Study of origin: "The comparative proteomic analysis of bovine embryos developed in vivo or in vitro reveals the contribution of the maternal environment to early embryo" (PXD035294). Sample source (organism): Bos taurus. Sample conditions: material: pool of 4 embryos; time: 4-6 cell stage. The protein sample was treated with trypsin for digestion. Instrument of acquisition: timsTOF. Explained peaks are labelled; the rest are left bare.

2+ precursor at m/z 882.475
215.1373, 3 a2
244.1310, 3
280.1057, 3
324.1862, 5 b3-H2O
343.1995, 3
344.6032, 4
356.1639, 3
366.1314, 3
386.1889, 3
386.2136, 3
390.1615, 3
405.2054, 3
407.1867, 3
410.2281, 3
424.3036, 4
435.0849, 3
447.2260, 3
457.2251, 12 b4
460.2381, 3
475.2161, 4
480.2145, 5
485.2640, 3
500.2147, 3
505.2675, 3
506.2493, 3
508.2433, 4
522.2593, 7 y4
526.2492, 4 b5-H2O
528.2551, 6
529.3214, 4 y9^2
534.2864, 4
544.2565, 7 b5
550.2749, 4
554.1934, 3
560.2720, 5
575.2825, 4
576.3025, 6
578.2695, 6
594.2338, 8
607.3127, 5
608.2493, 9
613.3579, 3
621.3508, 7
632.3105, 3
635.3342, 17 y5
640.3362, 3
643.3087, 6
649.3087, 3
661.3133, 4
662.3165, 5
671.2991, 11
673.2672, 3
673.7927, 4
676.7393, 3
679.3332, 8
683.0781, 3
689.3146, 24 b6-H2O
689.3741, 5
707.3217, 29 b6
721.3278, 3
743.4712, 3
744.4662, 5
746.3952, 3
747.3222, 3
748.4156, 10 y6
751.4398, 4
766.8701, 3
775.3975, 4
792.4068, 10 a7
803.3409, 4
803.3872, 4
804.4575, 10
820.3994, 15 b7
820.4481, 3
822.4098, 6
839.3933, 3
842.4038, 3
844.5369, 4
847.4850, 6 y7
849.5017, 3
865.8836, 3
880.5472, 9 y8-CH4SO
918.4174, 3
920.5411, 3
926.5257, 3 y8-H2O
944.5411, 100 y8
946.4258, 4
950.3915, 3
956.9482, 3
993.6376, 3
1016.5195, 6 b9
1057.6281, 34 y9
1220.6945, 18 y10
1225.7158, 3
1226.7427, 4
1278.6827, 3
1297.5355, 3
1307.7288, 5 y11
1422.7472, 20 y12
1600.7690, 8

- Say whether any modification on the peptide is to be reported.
  Yes: oxidation on M13.

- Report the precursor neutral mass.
  1762.935 Da, obtained as 2 × (m/z − 1.00728).

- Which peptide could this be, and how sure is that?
  1. EIVDSYLPVILDM[Oxidation]IK, probability 0.99

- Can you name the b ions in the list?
  b4, b5, b6, b7 and b9.

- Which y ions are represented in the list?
  y4, y5, y6, y7, y8, y9, y10, y11 and y12.

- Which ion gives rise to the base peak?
  m/z 944.5411 is labelled y8, which refers to the last 8 residues (PVILDMIK), charge 1+.

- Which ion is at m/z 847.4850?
  The ion y7 accounts for m/z 847.4850: the last 7 residues (VILDMIK), charge 1+.